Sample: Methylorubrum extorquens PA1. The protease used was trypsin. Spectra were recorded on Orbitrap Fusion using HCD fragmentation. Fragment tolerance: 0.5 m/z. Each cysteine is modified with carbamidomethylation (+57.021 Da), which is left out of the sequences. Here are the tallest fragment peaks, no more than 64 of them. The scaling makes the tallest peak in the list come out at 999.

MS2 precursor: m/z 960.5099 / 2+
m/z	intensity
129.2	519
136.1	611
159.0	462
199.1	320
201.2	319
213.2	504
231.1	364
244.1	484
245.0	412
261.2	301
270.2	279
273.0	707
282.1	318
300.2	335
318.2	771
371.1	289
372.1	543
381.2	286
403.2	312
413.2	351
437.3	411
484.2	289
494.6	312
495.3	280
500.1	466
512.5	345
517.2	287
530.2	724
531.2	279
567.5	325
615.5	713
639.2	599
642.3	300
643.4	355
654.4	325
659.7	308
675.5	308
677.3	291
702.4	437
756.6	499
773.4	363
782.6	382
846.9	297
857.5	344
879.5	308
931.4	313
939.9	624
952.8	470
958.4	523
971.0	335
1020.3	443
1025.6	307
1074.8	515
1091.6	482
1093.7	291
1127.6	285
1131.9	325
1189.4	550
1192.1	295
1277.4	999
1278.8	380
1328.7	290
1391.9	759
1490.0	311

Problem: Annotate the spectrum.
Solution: {"244.1": "y2", "372.1": "y3", "500.1": "y5", "1091.6": "y10", "1277.4": "y11", "639.2": "y11 2+", "1490.0": "y13", "318.2": "b3", "530.2": "b5", "643.4": "b6", "958.4": "b8", "413.2": "b4-H2O", "159.0": "immonium W", "531.2": "b5 iso1"}

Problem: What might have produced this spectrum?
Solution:
  MADLVLWEPAFFGAKPK (confidence 0.99)

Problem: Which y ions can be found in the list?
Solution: y2, y3, y5, y10, y11 and y13.

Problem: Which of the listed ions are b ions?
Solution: b3, b5, b6 and b8.

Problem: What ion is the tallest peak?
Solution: Assignment for m/z 1277.4: y11, i.e. the last 11 residues (WEPAFFGAKPK), charge 1+.